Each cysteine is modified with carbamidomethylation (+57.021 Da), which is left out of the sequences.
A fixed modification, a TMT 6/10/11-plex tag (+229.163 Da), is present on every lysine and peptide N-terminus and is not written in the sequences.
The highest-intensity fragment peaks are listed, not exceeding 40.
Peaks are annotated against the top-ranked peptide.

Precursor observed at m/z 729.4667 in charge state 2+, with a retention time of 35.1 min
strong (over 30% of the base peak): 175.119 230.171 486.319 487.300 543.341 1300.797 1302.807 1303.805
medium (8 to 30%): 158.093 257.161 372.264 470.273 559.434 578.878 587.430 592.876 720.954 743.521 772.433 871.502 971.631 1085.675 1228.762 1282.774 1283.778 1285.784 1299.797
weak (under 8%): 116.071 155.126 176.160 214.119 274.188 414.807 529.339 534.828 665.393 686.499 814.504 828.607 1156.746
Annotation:
175.119  y(1) +R
274.188  y(2) +V
487.300  y(4) +NV
772.433  y(7) +GID
871.502  y(8) +V
587.430  b(1) +K
686.499  b(2) +V
743.521  b(3) +G
971.631  b(5) +ID
486.319  b(5) 2+
1085.675  b(6) +N
543.341  b(6) 2+
592.876  b(7) 2+ +V
158.093  y(1)-NH3
257.161  y(2)-NH3
470.273  y(4)-NH3
534.828  b(6)-NH3 2+
559.434  a(1)
720.954  precursor-NH3 2+
214.119  int(NV)
230.171  whole tag
Assignment: KVGIDNVVR
Est. probability: 99%
Elemental formula: C59[13C]8H118N16[15N]2O17
Calculated mass: 1456.9131 Da
Matched intensity: 66%
Backbone bonds with an ion: 7 of 8
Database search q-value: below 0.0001
Protein match: Titin (Ttn, A2ASS6)
Position in protein: 20431-20439
Species: Mus musculus
Observed mass: 1456.919 Da
Stretches of unproven order: I4-D5

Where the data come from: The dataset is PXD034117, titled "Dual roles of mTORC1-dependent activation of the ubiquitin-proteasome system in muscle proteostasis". The sample was obtained from Mus musculus. Experimental condition: material: skeletal muscle. Proteins were proteolysed with trypsin. The mass spectrometer was Q Exactive HF.